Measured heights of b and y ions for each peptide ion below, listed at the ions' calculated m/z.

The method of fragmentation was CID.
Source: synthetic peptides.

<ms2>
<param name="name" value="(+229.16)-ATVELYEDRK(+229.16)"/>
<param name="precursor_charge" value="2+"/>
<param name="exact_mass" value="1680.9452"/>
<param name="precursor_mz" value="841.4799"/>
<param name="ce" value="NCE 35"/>
<peaks>
<ion productMz="301.2073" relInt="8" assignment="b1"/>
<ion productMz="376.2757" relInt="23" assignment="y1"/>
<ion productMz="402.2550" relInt="11" assignment="b2"/>
<ion productMz="501.3234" relInt="11" assignment="b3"/>
<ion productMz="526.8005" relInt="6" assignment="y6^2"/>
<ion productMz="532.3768" relInt="92" assignment="y2"/>
<ion productMz="591.3218" relInt="1" assignment="y7^2"/>
<ion productMz="630.3660" relInt="42" assignment="b4"/>
<ion productMz="640.8560" relInt="2" assignment="y8^2"/>
<ion productMz="647.4038" relInt="34" assignment="y3"/>
<ion productMz="653.8456" relInt="7" assignment="b9^2"/>
<ion productMz="691.3799" relInt="4" assignment="y9^2"/>
<ion productMz="743.4501" relInt="20" assignment="b5"/>
<ion productMz="776.4464" relInt="8" assignment="y4"/>
<ion productMz="906.5134" relInt="12" assignment="b6"/>
<ion productMz="939.5097" relInt="15" assignment="y5"/>
<ion productMz="1035.5560" relInt="32" assignment="b7"/>
<ion productMz="1052.5938" relInt="27" assignment="y6"/>
<ion productMz="1150.5829" relInt="100" assignment="b8"/>
<ion productMz="1181.6364" relInt="16" assignment="y7"/>
<ion productMz="1280.7048" relInt="9" assignment="y8"/>
<ion productMz="1306.6841" relInt="16" assignment="b9"/>
<ion productMz="1381.7524" relInt="12" assignment="y9"/>
</peaks>
</ms2>

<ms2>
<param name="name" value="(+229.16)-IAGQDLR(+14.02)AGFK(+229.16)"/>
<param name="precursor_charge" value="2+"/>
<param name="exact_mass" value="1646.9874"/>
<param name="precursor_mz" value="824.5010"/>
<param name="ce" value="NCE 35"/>
<peaks>
<ion productMz="343.2543" relInt="11" assignment="b1"/>
<ion productMz="376.2757" relInt="6" assignment="y1"/>
<ion productMz="414.2914" relInt="7" assignment="b2"/>
<ion productMz="467.8054" relInt="36" assignment="y6^2"/>
<ion productMz="471.3128" relInt="4" assignment="b3"/>
<ion productMz="499.3032" relInt="1" assignment="b7^2"/>
<ion productMz="523.3442" relInt="3" assignment="y2"/>
<ion productMz="525.3189" relInt="1" assignment="y7^2"/>
<ion productMz="563.3325" relInt="1" assignment="b9^2"/>
<ion productMz="580.3656" relInt="8" assignment="y3"/>
<ion productMz="599.3714" relInt="5" assignment="b4"/>
<ion productMz="617.8589" relInt="4" assignment="y9^2"/>
<ion productMz="636.8668" relInt="3" assignment="b10^2"/>
<ion productMz="651.4027" relInt="17" assignment="y4"/>
<ion productMz="653.3774" relInt="7" assignment="y10^2"/>
<ion productMz="714.3984" relInt="98" assignment="b5"/>
<ion productMz="827.4824" relInt="1" assignment="b6"/>
<ion productMz="934.6036" relInt="100" assignment="y6"/>
<ion productMz="997.5992" relInt="4" assignment="b7"/>
<ion productMz="1049.6305" relInt="4" assignment="y7"/>
<ion productMz="1068.6364" relInt="2" assignment="b8"/>
<ion productMz="1125.6577" relInt="1" assignment="b9"/>
<ion productMz="1177.6891" relInt="1" assignment="y8"/>
<ion productMz="1234.7106" relInt="10" assignment="y9"/>
<ion productMz="1272.7262" relInt="4" assignment="b10"/>
<ion productMz="1305.7477" relInt="18" assignment="y10"/>
</peaks>
</ms2>

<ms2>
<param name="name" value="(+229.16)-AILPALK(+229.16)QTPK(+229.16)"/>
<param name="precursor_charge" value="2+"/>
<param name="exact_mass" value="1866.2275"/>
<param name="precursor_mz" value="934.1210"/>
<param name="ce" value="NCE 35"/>
<peaks>
<ion productMz="301.2073" relInt="19" assignment="b1"/>
<ion productMz="376.2757" relInt="7" assignment="y1"/>
<ion productMz="414.2914" relInt="50" assignment="b2"/>
<ion productMz="473.3285" relInt="36" assignment="y2"/>
<ion productMz="527.3754" relInt="62" assignment="b3"/>
<ion productMz="530.3500" relInt="4" assignment="y5^2"/>
<ion productMz="574.3762" relInt="8" assignment="y3"/>
<ion productMz="583.4073" relInt="3" assignment="b7^2"/>
<ion productMz="586.8920" relInt="3" assignment="y6^2"/>
<ion productMz="622.4105" relInt="1" assignment="y7^2"/>
<ion productMz="624.4282" relInt="2" assignment="b4"/>
<ion productMz="647.4366" relInt="4" assignment="b8^2"/>
<ion productMz="670.9370" relInt="53" assignment="y8^2"/>
<ion productMz="695.4653" relInt="10" assignment="b5"/>
<ion productMz="697.9604" relInt="12" assignment="b9^2"/>
<ion productMz="702.4348" relInt="8" assignment="y4"/>
<ion productMz="727.4789" relInt="15" assignment="y9^2"/>
<ion productMz="784.0210" relInt="9" assignment="y10^2"/>
<ion productMz="808.5494" relInt="9" assignment="b6"/>
<ion productMz="1059.6926" relInt="20" assignment="y5"/>
<ion productMz="1165.8073" relInt="16" assignment="b7"/>
<ion productMz="1172.7767" relInt="10" assignment="y6"/>
<ion productMz="1243.8138" relInt="6" assignment="y7"/>
<ion productMz="1293.8658" relInt="17" assignment="b8"/>
<ion productMz="1340.8666" relInt="100" assignment="y8"/>
<ion productMz="1394.9136" relInt="25" assignment="b9"/>
<ion productMz="1453.9507" relInt="25" assignment="y9"/>
<ion productMz="1567.0347" relInt="9" assignment="y10"/>
</peaks>
</ms2>

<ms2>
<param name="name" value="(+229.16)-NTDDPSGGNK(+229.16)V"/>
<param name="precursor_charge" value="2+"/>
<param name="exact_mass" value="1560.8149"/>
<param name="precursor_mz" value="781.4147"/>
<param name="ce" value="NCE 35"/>
<peaks>
<ion productMz="344.2131" relInt="3" assignment="b1"/>
<ion productMz="445.2608" relInt="3" assignment="b2"/>
<ion productMz="475.3441" relInt="2" assignment="y2"/>
<ion productMz="559.2880" relInt="2" assignment="y9^2"/>
<ion productMz="560.2878" relInt="25" assignment="b3"/>
<ion productMz="589.3871" relInt="3" assignment="y3"/>
<ion productMz="646.4086" relInt="3" assignment="y4"/>
<ion productMz="675.3147" relInt="98" assignment="b4"/>
<ion productMz="703.4300" relInt="13" assignment="y5"/>
<ion productMz="722.8752" relInt="9" assignment="b10^2"/>
<ion productMz="772.3675" relInt="14" assignment="b5"/>
<ion productMz="790.4620" relInt="3" assignment="y6"/>
<ion productMz="887.5148" relInt="100" assignment="y7"/>
<ion productMz="916.4210" relInt="2" assignment="b7"/>
<ion productMz="973.4424" relInt="2" assignment="b8"/>
<ion productMz="1002.5417" relInt="20" assignment="y8"/>
<ion productMz="1087.4854" relInt="1" assignment="b9"/>
<ion productMz="1117.5687" relInt="2" assignment="y9"/>
<ion productMz="1218.6163" relInt="4" assignment="y10"/>
</peaks>
</ms2>

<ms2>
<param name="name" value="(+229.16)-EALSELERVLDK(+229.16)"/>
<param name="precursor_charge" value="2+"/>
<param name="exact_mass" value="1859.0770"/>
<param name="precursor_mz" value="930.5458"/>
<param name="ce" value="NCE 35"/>
<peaks>
<ion productMz="359.2128" relInt="4" assignment="b1"/>
<ion productMz="376.2757" relInt="48" assignment="y1"/>
<ion productMz="430.2499" relInt="6" assignment="b2"/>
<ion productMz="491.3027" relInt="3" assignment="y2"/>
<ion productMz="543.3340" relInt="4" assignment="b3"/>
<ion productMz="551.3451" relInt="2" assignment="y7^2"/>
<ion productMz="579.3218" relInt="1" assignment="b8^2"/>
<ion productMz="604.3867" relInt="3" assignment="y3"/>
<ion productMz="615.8664" relInt="1" assignment="y8^2"/>
<ion productMz="628.8560" relInt="2" assignment="b9^2"/>
<ion productMz="630.3660" relInt="4" assignment="b4"/>
<ion productMz="659.3824" relInt="1" assignment="y9^2"/>
<ion productMz="685.3981" relInt="3" assignment="b10^2"/>
<ion productMz="703.4551" relInt="4" assignment="y4"/>
<ion productMz="715.9244" relInt="2" assignment="y10^2"/>
<ion productMz="742.9116" relInt="75" assignment="b11^2"/>
<ion productMz="751.4430" relInt="15" assignment="y11^2"/>
<ion productMz="759.4086" relInt="7" assignment="b5"/>
<ion productMz="859.5563" relInt="12" assignment="y5"/>
<ion productMz="872.4927" relInt="4" assignment="b6"/>
<ion productMz="1001.5353" relInt="9" assignment="b7"/>
<ion productMz="1101.6830" relInt="5" assignment="y7"/>
<ion productMz="1157.6364" relInt="3" assignment="b8"/>
<ion productMz="1230.7255" relInt="2" assignment="y8"/>
<ion productMz="1256.7048" relInt="2" assignment="b9"/>
<ion productMz="1317.7576" relInt="6" assignment="y9"/>
<ion productMz="1369.7888" relInt="6" assignment="b10"/>
<ion productMz="1430.8416" relInt="3" assignment="y10"/>
<ion productMz="1484.8158" relInt="100" assignment="b11"/>
<ion productMz="1501.8788" relInt="3" assignment="y11"/>
</peaks>
</ms2>

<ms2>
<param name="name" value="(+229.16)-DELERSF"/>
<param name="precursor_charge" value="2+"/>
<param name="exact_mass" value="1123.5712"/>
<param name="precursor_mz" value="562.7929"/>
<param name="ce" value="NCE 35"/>
<peaks>
<ion productMz="166.0863" relInt="4" assignment="y1"/>
<ion productMz="253.1183" relInt="10" assignment="y2"/>
<ion productMz="345.1971" relInt="51" assignment="b1"/>
<ion productMz="409.2194" relInt="47" assignment="y3"/>
<ion productMz="436.7374" relInt="100" assignment="b5^2"/>
<ion productMz="474.2397" relInt="47" assignment="b2"/>
<ion productMz="480.2534" relInt="37" assignment="b6^2"/>
<ion productMz="538.2620" relInt="6" assignment="y4"/>
<ion productMz="587.3238" relInt="37" assignment="b3"/>
<ion productMz="651.3461" relInt="33" assignment="y5"/>
<ion productMz="716.3664" relInt="84" assignment="b4"/>
<ion productMz="780.3887" relInt="53" assignment="y6"/>
</peaks>
</ms2>

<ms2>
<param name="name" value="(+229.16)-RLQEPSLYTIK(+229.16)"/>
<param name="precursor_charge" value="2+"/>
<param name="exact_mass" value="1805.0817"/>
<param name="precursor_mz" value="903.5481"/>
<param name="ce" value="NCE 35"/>
<peaks>
<ion productMz="376.2757" relInt="57" assignment="y1"/>
<ion productMz="386.2713" relInt="10" assignment="b1"/>
<ion productMz="489.3598" relInt="16" assignment="y2"/>
<ion productMz="499.3554" relInt="4" assignment="b2"/>
<ion productMz="527.3163" relInt="1" assignment="b7^2"/>
<ion productMz="590.4075" relInt="22" assignment="y3"/>
<ion productMz="608.8480" relInt="4" assignment="b8^2"/>
<ion productMz="627.4139" relInt="16" assignment="b3"/>
<ion productMz="659.3718" relInt="10" assignment="b9^2"/>
<ion productMz="710.9161" relInt="4" assignment="y10^2"/>
<ion productMz="715.9139" relInt="10" assignment="b10^2"/>
<ion productMz="753.4708" relInt="19" assignment="y4"/>
<ion productMz="756.4565" relInt="81" assignment="b4"/>
<ion productMz="853.5093" relInt="6" assignment="b5"/>
<ion productMz="866.5549" relInt="5" assignment="y5"/>
<ion productMz="940.5413" relInt="2" assignment="b6"/>
<ion productMz="953.5869" relInt="3" assignment="y6"/>
<ion productMz="1050.6396" relInt="100" assignment="y7"/>
<ion productMz="1053.6254" relInt="11" assignment="b7"/>
<ion productMz="1179.6823" relInt="7" assignment="y8"/>
<ion productMz="1216.6887" relInt="17" assignment="b8"/>
<ion productMz="1307.7408" relInt="6" assignment="y9"/>
<ion productMz="1317.7365" relInt="13" assignment="b9"/>
<ion productMz="1420.8250" relInt="16" assignment="y10"/>
<ion productMz="1430.8204" relInt="29" assignment="b10"/>
</peaks>
</ms2>